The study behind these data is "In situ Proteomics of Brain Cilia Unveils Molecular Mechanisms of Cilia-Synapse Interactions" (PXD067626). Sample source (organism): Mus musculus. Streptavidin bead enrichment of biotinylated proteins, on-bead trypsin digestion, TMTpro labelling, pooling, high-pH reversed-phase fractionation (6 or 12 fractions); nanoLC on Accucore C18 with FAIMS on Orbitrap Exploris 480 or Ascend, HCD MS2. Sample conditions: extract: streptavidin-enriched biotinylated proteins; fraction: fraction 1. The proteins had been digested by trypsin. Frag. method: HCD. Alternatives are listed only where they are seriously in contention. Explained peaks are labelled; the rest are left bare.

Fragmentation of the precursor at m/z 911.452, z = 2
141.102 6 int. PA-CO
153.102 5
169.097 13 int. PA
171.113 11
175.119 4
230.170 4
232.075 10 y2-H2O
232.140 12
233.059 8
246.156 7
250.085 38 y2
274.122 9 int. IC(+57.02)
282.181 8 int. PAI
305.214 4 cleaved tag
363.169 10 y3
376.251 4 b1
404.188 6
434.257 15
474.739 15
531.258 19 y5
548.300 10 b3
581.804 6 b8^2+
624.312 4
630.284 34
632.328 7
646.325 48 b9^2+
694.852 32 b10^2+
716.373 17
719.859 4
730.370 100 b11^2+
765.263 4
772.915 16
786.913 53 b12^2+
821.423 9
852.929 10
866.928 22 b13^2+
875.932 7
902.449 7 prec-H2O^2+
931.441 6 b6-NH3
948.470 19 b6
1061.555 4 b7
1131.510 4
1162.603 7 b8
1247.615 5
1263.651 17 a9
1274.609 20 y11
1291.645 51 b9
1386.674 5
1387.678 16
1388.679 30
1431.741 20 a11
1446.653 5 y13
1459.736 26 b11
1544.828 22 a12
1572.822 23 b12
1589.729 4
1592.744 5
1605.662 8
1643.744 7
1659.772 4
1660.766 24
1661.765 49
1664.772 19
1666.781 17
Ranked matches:
1. (+304.21)-AGDREDITEPAIC(+57.02)A [very strong, 99%]
PTMs: a TMTpro tag on the N-terminus and carbamidomethylation on C13
Chemical formula: C69[13C]7H125N19[15N]2O28S
Calculated mass: 1820.8899 Da
Share of listed intensity explained: 61%
Backbone bonds with an ion: 10 of 13
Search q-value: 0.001
From protein: Catenin beta-1 (Ctnnb1, Q02248)
Location: 454-467
Taxon: Mus musculus
Measured neutral mass: 1820.889 Da